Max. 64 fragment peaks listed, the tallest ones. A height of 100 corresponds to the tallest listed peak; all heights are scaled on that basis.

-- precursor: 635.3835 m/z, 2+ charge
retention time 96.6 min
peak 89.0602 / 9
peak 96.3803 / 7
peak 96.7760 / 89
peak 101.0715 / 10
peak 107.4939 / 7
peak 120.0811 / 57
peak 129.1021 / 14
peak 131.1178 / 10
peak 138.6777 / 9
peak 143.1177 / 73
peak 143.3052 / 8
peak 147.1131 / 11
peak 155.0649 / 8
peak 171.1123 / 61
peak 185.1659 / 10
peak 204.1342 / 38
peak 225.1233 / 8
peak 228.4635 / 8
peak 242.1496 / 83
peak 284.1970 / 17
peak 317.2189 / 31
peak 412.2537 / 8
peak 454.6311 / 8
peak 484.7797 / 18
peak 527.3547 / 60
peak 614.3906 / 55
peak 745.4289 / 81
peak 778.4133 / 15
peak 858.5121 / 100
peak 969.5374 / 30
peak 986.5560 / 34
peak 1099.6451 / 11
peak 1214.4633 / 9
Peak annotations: 147.1131 y1, 204.1342 y2, 317.2189 y3, 527.3547 y5, 614.3906 y6, 745.4289 y7, 858.5121 y8, 1099.6451 y10, 171.1123 b2, 284.1970 b3, 412.2537 b4, 129.1021 y1-H2O, 969.5374 y9-NH3, 484.7797 y9-H2O²⁺, 143.1177 a2, 242.1496 IQ internal, 101.0715 immonium Q
Interpretation: AVIQLMSPLLGK
Certainty: 99%
Not ruled out: n/a
Modifications: none
Molecular formula: C58H104N14O15S
Calculated monoisotopic mass: 1268.7526 Da
Backbone bonds with an ion: 9 of 11
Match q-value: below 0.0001
Protein match: Uncharacterized protein YlbA (ylbA, O34743)
Organism: Bacillus subtilis
Precursor neutral mass: 1268.752 Da

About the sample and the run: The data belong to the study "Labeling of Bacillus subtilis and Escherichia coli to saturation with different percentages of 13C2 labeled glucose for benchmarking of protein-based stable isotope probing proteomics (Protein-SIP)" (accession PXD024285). Organisms in this study: Escherichia coli and Bacillus subtilis subsp. subtilis 6051-HGW. Conditions of this sample: strain: ATCC 6051; material: cells; medium: Bacillus minimal medium with glucose; treatment: glucose-2-13C labeling; dose: 0% 13C2 glucose (natural abundance). Digestion of the proteins employed trypsin. Instrument used: Q Exactive Plus. Fragmentation used: HCD.